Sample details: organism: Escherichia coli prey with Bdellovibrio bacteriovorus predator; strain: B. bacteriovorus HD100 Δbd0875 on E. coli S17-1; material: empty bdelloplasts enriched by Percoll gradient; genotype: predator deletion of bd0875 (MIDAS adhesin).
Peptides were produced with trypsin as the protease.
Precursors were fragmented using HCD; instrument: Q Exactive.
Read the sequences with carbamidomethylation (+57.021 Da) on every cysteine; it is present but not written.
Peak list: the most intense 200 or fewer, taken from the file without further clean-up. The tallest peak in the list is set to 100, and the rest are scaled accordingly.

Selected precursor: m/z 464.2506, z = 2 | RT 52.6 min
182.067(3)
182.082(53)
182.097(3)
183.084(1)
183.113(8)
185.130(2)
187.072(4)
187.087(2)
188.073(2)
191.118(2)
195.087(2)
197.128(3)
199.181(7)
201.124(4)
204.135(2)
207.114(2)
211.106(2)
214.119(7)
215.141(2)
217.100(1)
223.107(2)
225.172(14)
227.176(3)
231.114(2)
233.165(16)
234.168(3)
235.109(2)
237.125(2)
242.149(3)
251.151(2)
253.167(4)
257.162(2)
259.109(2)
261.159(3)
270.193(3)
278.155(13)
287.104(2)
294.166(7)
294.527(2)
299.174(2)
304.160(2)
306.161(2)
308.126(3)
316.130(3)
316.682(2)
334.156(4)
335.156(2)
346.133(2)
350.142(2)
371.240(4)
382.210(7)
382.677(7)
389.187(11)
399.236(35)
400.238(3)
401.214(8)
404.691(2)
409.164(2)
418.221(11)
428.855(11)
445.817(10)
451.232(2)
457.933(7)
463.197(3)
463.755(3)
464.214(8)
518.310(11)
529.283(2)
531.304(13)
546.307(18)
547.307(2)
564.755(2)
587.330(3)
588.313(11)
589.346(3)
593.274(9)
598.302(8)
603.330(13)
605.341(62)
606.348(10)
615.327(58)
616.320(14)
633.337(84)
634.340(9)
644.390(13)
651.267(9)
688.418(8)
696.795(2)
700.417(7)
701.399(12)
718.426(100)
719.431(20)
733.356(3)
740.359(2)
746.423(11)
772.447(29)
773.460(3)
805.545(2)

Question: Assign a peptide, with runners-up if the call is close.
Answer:
* RLEFSIY	0.90

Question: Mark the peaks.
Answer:
  182.08 y(1)
  270.19 b(2)
  399.24 b(3)
  546.31 b(4)
  633.34 b(5)
  746.42 b(6)
  253.17 b(2)-NH3
  382.21 b(3)-NH3
  529.28 b(4)-NH3
  615.33 b(5)-H2O
  371.24 a(3)
  518.31 a(4)
  605.34 a(5)
  718.43 a(6)
  183.08 y(1)+i
  400.24 b(3)+i
  547.31 b(4)+i
  606.35 a(5)+i
  634.34 b(5)+i
  719.43 a(6)+i

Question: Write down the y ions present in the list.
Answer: y1.